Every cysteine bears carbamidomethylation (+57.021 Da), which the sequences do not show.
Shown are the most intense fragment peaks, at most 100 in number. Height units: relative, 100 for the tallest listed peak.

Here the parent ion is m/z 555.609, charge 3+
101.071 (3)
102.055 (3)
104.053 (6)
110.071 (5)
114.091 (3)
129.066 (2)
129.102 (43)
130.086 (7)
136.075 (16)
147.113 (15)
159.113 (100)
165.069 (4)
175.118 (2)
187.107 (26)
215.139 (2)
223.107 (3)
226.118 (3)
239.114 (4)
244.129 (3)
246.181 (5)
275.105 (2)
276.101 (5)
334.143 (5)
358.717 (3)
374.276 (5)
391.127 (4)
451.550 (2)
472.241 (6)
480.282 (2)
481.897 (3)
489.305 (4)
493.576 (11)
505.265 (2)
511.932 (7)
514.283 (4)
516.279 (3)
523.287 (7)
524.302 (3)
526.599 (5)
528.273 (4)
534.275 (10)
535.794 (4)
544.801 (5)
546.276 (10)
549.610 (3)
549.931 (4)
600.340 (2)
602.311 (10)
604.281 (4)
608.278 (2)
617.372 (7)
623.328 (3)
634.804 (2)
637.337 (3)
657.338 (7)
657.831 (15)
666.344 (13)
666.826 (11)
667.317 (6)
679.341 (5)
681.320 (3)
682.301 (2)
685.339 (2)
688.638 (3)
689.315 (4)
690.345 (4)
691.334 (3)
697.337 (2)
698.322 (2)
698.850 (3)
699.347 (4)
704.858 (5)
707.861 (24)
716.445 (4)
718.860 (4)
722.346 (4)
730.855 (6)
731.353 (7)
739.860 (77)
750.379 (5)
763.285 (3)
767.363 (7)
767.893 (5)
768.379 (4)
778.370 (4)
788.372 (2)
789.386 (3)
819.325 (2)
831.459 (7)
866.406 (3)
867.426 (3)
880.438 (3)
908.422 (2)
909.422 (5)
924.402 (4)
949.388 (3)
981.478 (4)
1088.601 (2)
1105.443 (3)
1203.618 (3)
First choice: SVM(ox)QDEKDVQDKVK
Conf.: 0.99
Modified residues: oxidation on M3
Molecular formula: C68H117N19O27S
Calculated mass: 1663.8087 Da
Bonds covered: 13 of 13
Neutral mass: 1663.805 Da
Order not shown by the fragments: none
What each peak is:
mz,ion
101.071,Imm-Q
102.055,Imm-E
104.053,Imm-M
129.102,y1-H2O+
130.086,y1-NH3+
147.113,y1+
159.113,a2+
187.107,b2+
244.129,int KD
246.181,y2+
276.101,int M(ox)Q
334.143,b3+
358.717,y6++
374.276,y3+
391.127,int M(ox)QD
472.241,int EKDV
480.282,y8++
489.305,y4+
493.576,y12+++
526.599,y13+++
534.275,precursor-CH4SO+++
535.794,y9-H2O++
544.801,y9++
549.610,precursor-H2O+++
549.931,precursor-NH3+++
600.340,y5-NH3+
602.311,y10++
617.372,y5+
657.338,y11-H2O++
657.831,y11-NH3++
666.344,y11++
707.861,y12-CH4SO++
730.855,y12-H2O++
731.353,y12-NH3++
739.860,y12++
789.386,y13++
831.459,y7+
949.388,b8+
1088.601,y9+
1203.618,y10+

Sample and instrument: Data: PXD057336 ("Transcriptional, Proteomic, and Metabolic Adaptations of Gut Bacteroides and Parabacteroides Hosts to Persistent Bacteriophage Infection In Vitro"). Proteins were proteolysed with trypsin. Note that the data were acquired on Orbitrap Exploris 480 with HCD fragmentation.